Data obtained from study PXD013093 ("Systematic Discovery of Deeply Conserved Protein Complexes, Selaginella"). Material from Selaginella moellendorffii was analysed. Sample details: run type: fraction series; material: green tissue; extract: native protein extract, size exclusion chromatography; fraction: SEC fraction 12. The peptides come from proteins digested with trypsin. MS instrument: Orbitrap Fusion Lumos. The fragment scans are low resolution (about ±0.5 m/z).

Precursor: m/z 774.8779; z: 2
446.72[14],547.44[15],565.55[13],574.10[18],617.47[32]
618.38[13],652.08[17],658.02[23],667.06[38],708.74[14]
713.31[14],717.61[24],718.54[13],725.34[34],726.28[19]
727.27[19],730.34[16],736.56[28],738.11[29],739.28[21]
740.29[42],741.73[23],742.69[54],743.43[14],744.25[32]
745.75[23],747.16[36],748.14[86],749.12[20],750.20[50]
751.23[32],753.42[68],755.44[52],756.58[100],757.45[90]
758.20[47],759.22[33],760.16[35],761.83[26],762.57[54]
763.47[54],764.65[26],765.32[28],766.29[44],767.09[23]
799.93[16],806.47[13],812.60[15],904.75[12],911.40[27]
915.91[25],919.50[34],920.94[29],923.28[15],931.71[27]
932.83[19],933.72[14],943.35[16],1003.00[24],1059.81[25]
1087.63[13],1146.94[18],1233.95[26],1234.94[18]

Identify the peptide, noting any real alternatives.
DTVSSGAGEEEALKR
Probability: 99%

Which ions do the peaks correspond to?
617.47 y_12++, 667.06 y_13++, 717.61 y_14++, 547.44 b_6, 766.29 precursor-H2O++

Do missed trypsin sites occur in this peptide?
1: after K14.

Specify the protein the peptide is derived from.
Galactokinase (SELMODRAFT_144964, D8R9V7), residues 388 to 402 (shared; other genes: 1).

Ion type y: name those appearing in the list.
y12, y13 and y14.

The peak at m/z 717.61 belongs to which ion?
For m/z 717.61, the assignment is y_14++: the last 14 residues (TVSSGAGEEEALKR), charge 2+.